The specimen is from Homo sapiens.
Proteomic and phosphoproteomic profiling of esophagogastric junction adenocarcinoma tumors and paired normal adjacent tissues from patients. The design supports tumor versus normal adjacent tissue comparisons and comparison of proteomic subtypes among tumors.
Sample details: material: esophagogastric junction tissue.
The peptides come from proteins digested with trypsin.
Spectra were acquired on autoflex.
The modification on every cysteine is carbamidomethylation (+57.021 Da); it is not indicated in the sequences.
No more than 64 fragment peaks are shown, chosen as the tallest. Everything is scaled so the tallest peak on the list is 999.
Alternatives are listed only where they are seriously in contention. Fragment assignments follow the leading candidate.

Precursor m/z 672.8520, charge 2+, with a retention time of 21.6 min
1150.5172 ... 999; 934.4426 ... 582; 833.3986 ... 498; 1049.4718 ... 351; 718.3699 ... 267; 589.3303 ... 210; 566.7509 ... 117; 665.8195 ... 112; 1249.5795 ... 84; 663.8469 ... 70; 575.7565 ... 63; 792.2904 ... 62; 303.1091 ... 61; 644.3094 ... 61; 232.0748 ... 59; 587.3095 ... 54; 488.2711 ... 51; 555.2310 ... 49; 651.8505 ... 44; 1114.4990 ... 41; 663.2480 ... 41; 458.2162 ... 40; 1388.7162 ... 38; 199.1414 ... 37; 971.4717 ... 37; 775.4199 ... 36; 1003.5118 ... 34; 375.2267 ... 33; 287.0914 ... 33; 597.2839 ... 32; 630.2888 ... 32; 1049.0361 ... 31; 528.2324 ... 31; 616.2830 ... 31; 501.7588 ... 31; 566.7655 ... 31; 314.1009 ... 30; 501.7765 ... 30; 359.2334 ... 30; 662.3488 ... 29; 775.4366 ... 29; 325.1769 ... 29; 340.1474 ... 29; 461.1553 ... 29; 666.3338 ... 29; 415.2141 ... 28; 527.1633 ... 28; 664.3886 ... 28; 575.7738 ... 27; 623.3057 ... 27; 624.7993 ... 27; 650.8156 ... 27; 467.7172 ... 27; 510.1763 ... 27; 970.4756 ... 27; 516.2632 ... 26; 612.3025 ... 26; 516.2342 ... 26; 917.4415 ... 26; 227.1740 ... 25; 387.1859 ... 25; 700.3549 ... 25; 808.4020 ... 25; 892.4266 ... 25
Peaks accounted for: p-H2O 2+ 663.8469; b3 303.1091; b2 232.0748; y5 587.3095; b9 970.4756
Best match: CAALSVRPDTVR
Est. probability: 90%
Modified residues: only the fixed ones | Chemical formula: C55H97N19O18S | Monoisotopic mass: 1343.6980 Da | Cleavages seen: 4 of 11 | Precursor neutral mass: 1343.689 Da